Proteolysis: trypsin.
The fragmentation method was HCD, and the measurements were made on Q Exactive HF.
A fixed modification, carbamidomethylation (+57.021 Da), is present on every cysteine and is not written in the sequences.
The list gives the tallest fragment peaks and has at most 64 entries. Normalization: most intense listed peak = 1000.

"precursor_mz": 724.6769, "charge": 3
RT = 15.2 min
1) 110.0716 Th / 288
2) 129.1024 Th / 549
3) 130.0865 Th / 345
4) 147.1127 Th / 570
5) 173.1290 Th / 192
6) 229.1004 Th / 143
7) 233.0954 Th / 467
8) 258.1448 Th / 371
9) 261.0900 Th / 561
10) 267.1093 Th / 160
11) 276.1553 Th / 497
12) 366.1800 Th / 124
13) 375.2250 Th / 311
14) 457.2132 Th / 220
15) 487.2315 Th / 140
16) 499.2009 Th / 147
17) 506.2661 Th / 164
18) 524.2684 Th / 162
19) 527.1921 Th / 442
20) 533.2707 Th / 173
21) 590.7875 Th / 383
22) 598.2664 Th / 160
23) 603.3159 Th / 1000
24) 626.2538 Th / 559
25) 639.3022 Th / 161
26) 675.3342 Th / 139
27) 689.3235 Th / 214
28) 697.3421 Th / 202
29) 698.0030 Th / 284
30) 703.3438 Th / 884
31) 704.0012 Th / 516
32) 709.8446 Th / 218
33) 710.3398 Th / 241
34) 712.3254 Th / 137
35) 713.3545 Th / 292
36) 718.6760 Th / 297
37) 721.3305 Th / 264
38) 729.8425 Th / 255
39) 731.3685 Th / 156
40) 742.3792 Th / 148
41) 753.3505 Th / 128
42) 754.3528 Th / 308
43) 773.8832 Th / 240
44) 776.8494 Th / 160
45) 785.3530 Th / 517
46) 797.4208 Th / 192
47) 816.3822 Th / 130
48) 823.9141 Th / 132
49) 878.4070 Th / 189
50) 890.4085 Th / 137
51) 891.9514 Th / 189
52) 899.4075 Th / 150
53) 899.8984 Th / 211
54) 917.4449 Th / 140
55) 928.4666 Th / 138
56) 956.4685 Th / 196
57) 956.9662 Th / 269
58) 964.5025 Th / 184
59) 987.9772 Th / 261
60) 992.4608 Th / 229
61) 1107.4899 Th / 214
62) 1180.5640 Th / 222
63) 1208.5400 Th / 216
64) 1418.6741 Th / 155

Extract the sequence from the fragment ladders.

The neutral mass calculated from the precursor m/z 724.6769 and charge 3+ is 2171.009 Da.

y series, read from the C-terminus, beginning at water plus a proton (19.018):
y1 147.1127: +128.0949 = K
y2 276.1553: +129.0426 = E
y3 375.2250: +99.0697 = V
y4 506.2661: +131.0411 = M
y5 603.3159: +97.0498 = P
y6 731.3685: +128.0526 = Q
y7 878.4070: +147.0385 = M(+15.99)
y8 992.4608: +114.0538 = N
y9 1107.4899: +115.0291 = D
y10 1208.5400: +101.0501 = T
y12 1418.6741: +210.1341 = tentatively L/I + P, order unknown
The whole peptide (MH+) lies 753.34 above the last y ion, matching an unassigned stretch

From a start of one proton (1.007), the b ions read from the N-terminal end:
b2 261.0900: +260.0827 = tentatively E + M, order unknown
b4 527.1921: +266.1021 = tentatively E + H, order unknown
b5 626.2538: +99.0617 = V
b6 754.3528: +128.0990 = K
b8 964.5025: +210.1497 = tentatively L/I + P, order unknown
b10 1180.5640: +216.0615 = tentatively D + T, or E + S, order unknown

That gives {260.0827}{266.1021}VK{210.1497}TDNM(ox)QPMVEK; these steps do not settle the rest.

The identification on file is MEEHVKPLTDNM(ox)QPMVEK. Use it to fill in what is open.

ME weighs 260.083, for the gap of 260.0827.
EH weighs 266.102, for the gap of 266.1021.
PL weighs 210.137, for the gap of 210.1497.
The whole peptide comes to 2171.006 Da, against 2171.009 measured.

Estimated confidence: very high
Peak identities: [(147.1127, "y1"), (276.1553, "y2"), (375.2250, "y3"), (506.2661, "y4"), (603.3159, "y5"), (731.3685, "y6"), (878.4070, "y7"), (992.4608, "y8"), (1107.4899, "y9"), (1208.5400, "y10"), (1418.6741, "y12"), (709.8446, "y12^2+"), (773.8832, "y13^2+"), (891.9514, "y15^2+"), (956.4685, "y16^2+"), (261.0900, "b2"), (527.1921, "b4"), (626.2538, "b5"), (754.3528, "b6"), (964.5025, "b8"), (533.2707, "b9^2+"), (1180.5640, "b10"), (590.7875, "b10^2+"), (721.3305, "b12^2+"), (785.3530, "b13^2+"), (899.4075, "b15^2+"), (129.1024, "y1-H2O"), (130.0865, "y1-NH3"), (258.1448, "y2-H2O"), (713.3545, "y6-H2O"), (524.2684, "b9-H2O^2+"), (639.3022, "b11-NH3^2+"), (712.3254, "b12-H2O^2+"), (776.8494, "b13-NH3^2+"), (890.4085, "b15-H2O^2+"), (233.0954, "a2"), (499.2009, "a4"), (598.2664, "a5"), (703.3438, "precursor-CH4SO^3+"), (718.6760, "precursor-H2O^3+"), (229.1004, "internal PM"), (267.1093, "internal EH"), (366.1800, "internal EHV"), (457.2132, "internal PMVE"), (110.0716, "immonium H"), (710.3398, "y12^2+ iso1"), (956.9662, "y16^2+ iso1")]